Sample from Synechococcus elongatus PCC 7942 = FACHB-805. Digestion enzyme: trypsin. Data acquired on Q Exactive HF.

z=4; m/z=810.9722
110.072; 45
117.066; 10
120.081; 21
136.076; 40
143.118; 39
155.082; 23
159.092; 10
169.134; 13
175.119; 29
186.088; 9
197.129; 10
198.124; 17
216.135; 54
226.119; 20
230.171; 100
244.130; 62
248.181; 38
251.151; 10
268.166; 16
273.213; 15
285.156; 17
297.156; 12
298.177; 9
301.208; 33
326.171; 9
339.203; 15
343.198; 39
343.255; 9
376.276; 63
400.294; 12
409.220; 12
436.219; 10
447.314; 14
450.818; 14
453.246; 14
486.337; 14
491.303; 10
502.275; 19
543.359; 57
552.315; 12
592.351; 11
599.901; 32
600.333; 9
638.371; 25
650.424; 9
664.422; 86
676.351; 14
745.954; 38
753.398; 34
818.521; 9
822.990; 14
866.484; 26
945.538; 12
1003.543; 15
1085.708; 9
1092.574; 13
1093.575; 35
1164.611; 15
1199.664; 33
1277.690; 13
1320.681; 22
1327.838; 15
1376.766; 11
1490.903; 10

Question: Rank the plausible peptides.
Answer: [+229.1629]-K[+229.1629]LVTANLEYPGLANVPVHLDFDK[+229.1629] (0.99)

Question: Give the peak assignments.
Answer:
230.171  cleaved tag
664.422  b8++
376.276  y1+
543.359  b6++
110.072  immonium H
136.076  immonium Y
745.954  b9++
753.398  y4+
1199.664  y8+
599.901  b7++
866.484  y5+
638.371  y3+
155.082  internal PG
120.081  immonium F
502.275  y6++
285.156  internal ANV
268.166  internal PGL
339.203  internal PGLA
1003.543  y6+
1327.838  b8+
822.990  b11++
453.246  internal PGLAN
486.337  b5++
450.818  b4++
169.134  internal VP-CO
400.294  b3++
552.315  internal PGLANV
491.303  y2+
251.151  internal HL
197.129  internal VP
1490.903  b9+
600.333  y8++
186.088  internal AN
1085.708  b6+